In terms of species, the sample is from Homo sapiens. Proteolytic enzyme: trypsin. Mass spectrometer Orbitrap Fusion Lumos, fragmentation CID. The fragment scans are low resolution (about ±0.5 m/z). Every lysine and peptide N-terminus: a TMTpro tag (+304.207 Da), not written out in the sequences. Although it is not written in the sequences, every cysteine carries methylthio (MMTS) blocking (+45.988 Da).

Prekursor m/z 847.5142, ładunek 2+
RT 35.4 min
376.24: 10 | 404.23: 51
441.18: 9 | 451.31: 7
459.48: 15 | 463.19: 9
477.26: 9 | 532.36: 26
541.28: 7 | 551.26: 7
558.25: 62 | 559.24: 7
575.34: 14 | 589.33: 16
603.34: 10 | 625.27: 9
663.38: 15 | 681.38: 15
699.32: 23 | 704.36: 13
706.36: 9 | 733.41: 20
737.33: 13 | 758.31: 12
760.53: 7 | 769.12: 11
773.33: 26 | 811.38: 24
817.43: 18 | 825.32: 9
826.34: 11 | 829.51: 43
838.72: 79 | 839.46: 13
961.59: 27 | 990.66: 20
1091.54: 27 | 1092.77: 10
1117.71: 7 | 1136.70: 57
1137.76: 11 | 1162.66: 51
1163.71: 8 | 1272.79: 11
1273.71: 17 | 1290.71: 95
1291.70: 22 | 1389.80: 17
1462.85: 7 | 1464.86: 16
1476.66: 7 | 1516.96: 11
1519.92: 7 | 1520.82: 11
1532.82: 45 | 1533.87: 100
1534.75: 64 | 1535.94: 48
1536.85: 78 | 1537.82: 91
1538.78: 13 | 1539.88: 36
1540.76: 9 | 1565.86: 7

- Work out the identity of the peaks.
  558.25 is y5, 990.66 is y6, 1091.54 is y7, 1162.66 is y8, 1290.71 is y9, 404.23 is b1, 532.36 is b2, 603.34 is b3, 704.36 is b4, 1136.70 is b5, 681.38 is b7^2, 1519.92 is b9, 760.53 is b9^2, 541.28 is y5-NH3, 1272.79 is y9-H2O, 1273.71 is y9-NH3, 376.24 is a1, 575.34 is a3, 838.72 is prec-H2O^2, 559.24 is y5 M+1, 1137.76 is b5 M+1, 1163.71 is y8 M+1, 1291.70 is y9 M+1

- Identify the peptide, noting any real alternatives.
  VQATKPQASR - 0.99

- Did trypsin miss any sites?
  No.

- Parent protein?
  pre-rRNA 2'-O-ribose RNA methyltransferase FTSJ3 (FTSJ3, Q8IY81), residues 178 to 187.